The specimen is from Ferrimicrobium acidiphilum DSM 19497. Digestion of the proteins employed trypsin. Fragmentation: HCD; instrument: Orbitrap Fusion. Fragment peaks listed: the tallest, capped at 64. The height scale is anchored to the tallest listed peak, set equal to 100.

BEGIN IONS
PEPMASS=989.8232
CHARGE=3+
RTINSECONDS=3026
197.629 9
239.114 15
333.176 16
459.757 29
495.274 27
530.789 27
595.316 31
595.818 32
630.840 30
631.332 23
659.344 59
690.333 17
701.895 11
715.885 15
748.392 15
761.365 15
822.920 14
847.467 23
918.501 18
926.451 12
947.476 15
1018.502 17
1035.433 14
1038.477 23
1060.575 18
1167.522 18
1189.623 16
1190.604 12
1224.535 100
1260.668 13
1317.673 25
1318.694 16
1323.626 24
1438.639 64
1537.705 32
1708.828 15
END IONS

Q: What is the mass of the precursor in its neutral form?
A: Mass (neutral) 2966.448 Da, computed as (m/z − 1.00728) × 3.

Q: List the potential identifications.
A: THPIEAVVAAAEAGLVDVGENYADELADK (confidence 0.99)

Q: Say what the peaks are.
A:
* 239.114 = b2
* 333.176 = y3
* 459.757 = b9++
* 495.274 = b10++
* 530.789 = b11++
* 595.316 = b12++
* 595.818 = b12++ isotope
* 630.840 = b13++
* 631.332 = b6-H2O
* 659.344 = b14++
* 690.333 = y6
* 715.885 = b15++
* 748.392 = b7
* 761.365 = y7
* 822.920 = b17++
* 847.467 = b8
* 918.501 = b9
* 1038.477 = y9
* 1060.575 = b11
* 1167.522 = y10
* 1189.623 = b12
* 1224.535 = y11
* 1260.668 = b13
* 1317.673 = b14
* 1323.626 = y12
* 1438.639 = y13
* 1537.705 = y14

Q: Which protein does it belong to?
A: Alanine racemase N-terminal domain-containing protein (FEAC_15670, A0A0D8FTM9), residues 35 to 63.

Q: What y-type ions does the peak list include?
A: y3, y6, y7, y9, y10, y11, y12, y13 and y14.

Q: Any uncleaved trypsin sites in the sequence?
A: No.